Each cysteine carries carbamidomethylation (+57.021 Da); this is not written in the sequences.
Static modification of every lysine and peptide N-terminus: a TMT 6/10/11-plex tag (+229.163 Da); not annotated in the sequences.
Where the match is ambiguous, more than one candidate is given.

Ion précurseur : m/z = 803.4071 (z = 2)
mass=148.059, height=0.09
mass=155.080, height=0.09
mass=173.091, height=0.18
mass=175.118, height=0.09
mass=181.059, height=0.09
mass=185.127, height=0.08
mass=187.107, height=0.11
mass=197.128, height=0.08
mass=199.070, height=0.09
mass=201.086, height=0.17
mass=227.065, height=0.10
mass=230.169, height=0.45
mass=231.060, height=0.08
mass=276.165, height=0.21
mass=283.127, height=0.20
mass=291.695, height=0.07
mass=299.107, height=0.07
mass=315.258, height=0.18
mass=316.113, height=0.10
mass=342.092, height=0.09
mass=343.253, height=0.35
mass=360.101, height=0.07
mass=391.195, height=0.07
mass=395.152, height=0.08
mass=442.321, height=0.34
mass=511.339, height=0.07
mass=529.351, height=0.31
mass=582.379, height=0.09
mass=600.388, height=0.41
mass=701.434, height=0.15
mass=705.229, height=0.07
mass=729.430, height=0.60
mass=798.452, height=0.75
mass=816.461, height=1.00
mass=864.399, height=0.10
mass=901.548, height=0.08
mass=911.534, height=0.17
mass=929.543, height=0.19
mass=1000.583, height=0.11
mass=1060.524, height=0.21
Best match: IVSAQ(+0.98)SLAEDDVE (near certain)
Modifications: deamidation on Q5
Chemical formula: C65[13C]4H113N14[15N]O28
Monoisotopic mass: 1604.7984 Da
Precursor error: +0.8 ppm
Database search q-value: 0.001
Protein match: Mitochondrial import receptor subunit TOM20 homolog (TOMM20, Q15388)
Position in protein: 133-145
Protein's organism: Homo sapiens
Observed mass: 1604.800 Da
Order taken from the database: E9-V12
Interpreted peaks:
y1: 148.059
b1: 343.253
b2: 442.321
b3: 529.351
b4: 600.388
b5: 729.430
b6: 816.461
b7: 929.543
b8: 1000.583
b3-H2O: 511.339
b4-H2O: 582.379
b6-H2O: 798.452
b7-H2O: 911.534
a1: 315.258
a5: 701.434
a7: 901.548
internal-AQ(+0.98)-CO: 173.091
internal-LA: 185.127
internal-VS: 187.107
internal-AQ(+0.98): 201.086
internal-DD: 231.060
internal-AED: 316.113
internal-EDD-H2O: 342.092
internal-EDD: 360.101
tag ion: 230.169

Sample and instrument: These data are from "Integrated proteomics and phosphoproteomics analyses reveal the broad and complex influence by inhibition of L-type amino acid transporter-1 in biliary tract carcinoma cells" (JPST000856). Sample origin: Homo sapiens. Recorded for this sample: strain: KKU-100; material: biliary tract cancer cells; extract: whole proteome. The protease here was trypsin. Instrument used: Q Exactive.